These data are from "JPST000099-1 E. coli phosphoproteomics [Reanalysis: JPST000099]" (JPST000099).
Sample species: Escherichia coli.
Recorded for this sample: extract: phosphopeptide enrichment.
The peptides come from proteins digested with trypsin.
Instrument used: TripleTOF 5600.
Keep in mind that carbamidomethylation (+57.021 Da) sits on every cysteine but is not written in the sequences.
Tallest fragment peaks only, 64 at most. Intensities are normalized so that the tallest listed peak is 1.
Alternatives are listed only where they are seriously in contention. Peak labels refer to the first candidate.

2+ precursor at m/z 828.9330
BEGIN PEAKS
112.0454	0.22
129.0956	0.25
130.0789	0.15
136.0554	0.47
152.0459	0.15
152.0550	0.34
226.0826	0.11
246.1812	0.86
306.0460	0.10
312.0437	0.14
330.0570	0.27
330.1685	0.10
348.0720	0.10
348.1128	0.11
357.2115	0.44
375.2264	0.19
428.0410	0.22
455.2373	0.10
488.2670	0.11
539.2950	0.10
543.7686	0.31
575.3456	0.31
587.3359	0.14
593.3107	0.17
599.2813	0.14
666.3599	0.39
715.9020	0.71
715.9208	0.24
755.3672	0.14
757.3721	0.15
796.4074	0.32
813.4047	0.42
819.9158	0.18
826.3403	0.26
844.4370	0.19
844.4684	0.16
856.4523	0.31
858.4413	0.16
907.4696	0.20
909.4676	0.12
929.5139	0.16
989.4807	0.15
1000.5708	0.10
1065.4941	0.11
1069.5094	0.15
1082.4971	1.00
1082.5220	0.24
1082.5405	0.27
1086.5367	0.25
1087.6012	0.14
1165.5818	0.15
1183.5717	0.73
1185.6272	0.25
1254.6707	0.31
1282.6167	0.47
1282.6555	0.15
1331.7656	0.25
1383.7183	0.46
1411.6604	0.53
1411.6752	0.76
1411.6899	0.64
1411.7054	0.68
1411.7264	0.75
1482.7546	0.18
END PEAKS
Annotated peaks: y(2) (246.1812), int. TVE (330.1685), y(3)-H2O (357.2115), y(3) (375.2264), int. PSFR (488.2670), y(5) (575.3456), y(12)++ (666.3599), b(7) (813.4047), prec-H2O++ (819.9158), b(10) (1082.4971), b(12) (1282.6167), b(13) (1411.6604)
Likeliest peptide: (pyro)-QDVPSFRPGDTVEVK (prob. 90%)
Explained intensity: 27% | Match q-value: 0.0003 | From protein: Large ribosomal subunit protein bL19 (rplS, P0A7K8)